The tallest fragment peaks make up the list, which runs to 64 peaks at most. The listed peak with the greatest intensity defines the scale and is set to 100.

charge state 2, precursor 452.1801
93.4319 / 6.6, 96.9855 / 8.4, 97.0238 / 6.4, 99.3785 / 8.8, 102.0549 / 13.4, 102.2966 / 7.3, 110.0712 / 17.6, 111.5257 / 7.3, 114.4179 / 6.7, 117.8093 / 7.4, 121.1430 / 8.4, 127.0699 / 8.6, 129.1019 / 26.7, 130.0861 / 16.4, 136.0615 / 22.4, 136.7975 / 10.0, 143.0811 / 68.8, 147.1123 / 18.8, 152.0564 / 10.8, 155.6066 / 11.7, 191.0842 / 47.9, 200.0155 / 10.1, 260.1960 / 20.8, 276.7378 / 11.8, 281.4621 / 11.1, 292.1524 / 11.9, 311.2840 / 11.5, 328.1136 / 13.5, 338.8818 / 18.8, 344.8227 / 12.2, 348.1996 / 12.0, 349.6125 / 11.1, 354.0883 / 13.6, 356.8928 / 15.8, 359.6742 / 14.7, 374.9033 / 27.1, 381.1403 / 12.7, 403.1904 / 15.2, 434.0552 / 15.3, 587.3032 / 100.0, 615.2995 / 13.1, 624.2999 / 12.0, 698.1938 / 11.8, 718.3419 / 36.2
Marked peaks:
- 102.05: immonium E
- 129.10: y1-H2O
- 130.09: y1-NH3
- 147.11: y1
- 191.08: a2
- 260.20: y2
- 359.67: y6-H3PO4 2+
- 403.19: precursor-H3PO4 2+
- 587.30: y5-H3PO4
- 718.34: y6-H3PO4
Proposed peptide: SMS[Phospho]EELK (0.95)
PTMs: phosphorylation on S3
Elemental formula: C33H59N8O17PS
Calculated mass: 902.3457 Da
Matched intensity: 40%
Cleavages seen: 2 of 6
Observed mass: 902.346 Da

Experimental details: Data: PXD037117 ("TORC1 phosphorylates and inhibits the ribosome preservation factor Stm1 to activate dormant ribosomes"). Species listed for the study: Saccharomyces cerevisiae and Homo sapiens. Conditions of this sample: extract: phosphopeptides (Fe(III)-IMAC enrichment). Tandem mass spectra were obtained on Orbitrap Fusion Lumos.